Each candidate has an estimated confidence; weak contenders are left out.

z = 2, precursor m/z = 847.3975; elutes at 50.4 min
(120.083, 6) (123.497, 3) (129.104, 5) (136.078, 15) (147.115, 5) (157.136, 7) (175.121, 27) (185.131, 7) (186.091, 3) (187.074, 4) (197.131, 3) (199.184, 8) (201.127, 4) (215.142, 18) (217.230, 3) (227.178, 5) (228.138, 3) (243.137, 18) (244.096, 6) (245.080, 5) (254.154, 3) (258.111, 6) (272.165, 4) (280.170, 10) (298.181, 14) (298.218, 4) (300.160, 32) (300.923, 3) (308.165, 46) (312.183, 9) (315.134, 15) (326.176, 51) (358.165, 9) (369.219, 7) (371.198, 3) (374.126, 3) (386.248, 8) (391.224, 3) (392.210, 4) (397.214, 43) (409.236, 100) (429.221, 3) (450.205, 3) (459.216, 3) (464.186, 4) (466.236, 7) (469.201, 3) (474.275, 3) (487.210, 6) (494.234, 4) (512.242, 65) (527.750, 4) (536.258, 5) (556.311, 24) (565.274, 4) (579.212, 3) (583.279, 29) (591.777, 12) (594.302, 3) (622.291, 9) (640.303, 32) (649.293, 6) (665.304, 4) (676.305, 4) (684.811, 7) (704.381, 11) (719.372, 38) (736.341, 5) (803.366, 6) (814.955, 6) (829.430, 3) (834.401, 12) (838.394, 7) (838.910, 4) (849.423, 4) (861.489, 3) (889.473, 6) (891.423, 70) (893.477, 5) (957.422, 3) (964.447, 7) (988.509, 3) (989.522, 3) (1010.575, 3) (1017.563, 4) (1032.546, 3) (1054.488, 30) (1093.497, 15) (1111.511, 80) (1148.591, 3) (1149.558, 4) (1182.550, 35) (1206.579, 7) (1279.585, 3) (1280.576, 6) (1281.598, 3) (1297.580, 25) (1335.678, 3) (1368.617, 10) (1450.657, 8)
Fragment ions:
y1+ +R	175.121
y2+ +H	312.183
y3+ +P	409.236
y4+ +F	556.311
y5+ +Y	719.372
y6+ +D	834.401
y7+ +G	891.423
y8+ +Y	1054.488
y8++	527.750
y9+ +G	1111.511
y10+ +A	1182.550
y10++	591.777
y11+ +D	1297.580
y11++	649.293
y12+ +A	1368.617
y12++	684.811
b3+ +(-17.03)-QTI	326.176
b4+ +A	397.214
b5+ +D	512.242
b6+ +A	583.279
b7+ +G	640.303
b8+ +Y	803.366
y3-H2O+	391.224
y3-NH3+	392.210
y9-H2O+	1093.497
b3-H2O+	308.165
b5-H2O+	494.234
b6-H2O+	565.274
b7-H2O+	622.291
a3+	298.181
a4+	369.219
p-H2O++	838.394
internal-IA-CO	157.136
internal-IA	185.131
internal-AD	187.074
internal-TI-H2O	197.131
internal-TI	215.142
internal-DAG	244.096
internal-ADA	258.111
internal-IAD	300.160
internal-ADAG	315.134
internal-IADA	371.198
immonium F	120.083
immonium Y	136.078
Proposed peptide: (-17.03)-QTIADAGYGDYFPHR 0.99
Modifications: cyclisation to pyroglutamate on the N-terminus
Mass error: +16.1 ppm
Matched intensity: 78%
Protein's organism: Brochothrix thermosphacta
Precursor neutral mass: 1692.780 Da
Stretches of unproven order: Q1-I3

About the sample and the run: Conditions of this sample: material: bacterial cells; medium: meat simulation medium; time: exponential growth phase. Proteolytic enzyme: trypsin. These are HCD spectra acquired on Q Exactive HF-X.